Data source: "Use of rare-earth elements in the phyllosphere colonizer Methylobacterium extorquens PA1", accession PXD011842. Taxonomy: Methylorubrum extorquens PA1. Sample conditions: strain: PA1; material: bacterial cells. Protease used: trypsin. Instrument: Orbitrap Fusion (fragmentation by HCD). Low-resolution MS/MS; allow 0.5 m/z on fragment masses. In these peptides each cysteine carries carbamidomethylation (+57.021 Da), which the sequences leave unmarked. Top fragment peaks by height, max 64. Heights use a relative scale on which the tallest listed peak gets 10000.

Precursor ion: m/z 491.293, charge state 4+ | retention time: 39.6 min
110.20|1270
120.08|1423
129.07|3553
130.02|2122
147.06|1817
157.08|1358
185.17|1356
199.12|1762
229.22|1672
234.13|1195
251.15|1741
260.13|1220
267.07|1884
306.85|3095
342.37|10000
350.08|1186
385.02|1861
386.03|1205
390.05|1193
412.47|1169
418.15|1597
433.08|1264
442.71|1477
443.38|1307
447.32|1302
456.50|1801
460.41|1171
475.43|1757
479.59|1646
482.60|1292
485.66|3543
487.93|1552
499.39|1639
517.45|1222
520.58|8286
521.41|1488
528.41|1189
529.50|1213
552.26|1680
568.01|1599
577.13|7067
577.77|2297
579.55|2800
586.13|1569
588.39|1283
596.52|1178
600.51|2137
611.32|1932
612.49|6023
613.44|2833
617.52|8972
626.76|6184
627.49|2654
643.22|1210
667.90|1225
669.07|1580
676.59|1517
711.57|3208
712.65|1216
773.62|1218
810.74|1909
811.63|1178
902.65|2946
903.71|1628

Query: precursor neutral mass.
Subtract 1.00728 from the m/z and multiply the result by 4: 1961.143 Da.

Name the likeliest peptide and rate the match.
1. LLRNDVVIHEGKLSQLK, 0.99

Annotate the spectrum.
475.43 y4, 588.39 y5, 773.62 y7, 902.65 y8, 520.58 y9^2, 577.13 y10^2, 626.76 y11^2, 612.49 b5, 306.85 b5^2, 711.57 b6, 617.52 y16^3 or y11-H2O^2, 110.20 Imm-H, 613.44 b5 13C, 712.65 b6 13C, 903.71 y8 13C

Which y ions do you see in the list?
y4, y5, y7, y8, y9, y10 and y11.

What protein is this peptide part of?
Translation initiation factor IF-2 (infB, A0A2N9AQR3), residues 930 to 946.

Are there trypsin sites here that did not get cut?
After R3 and K12; 2 in total.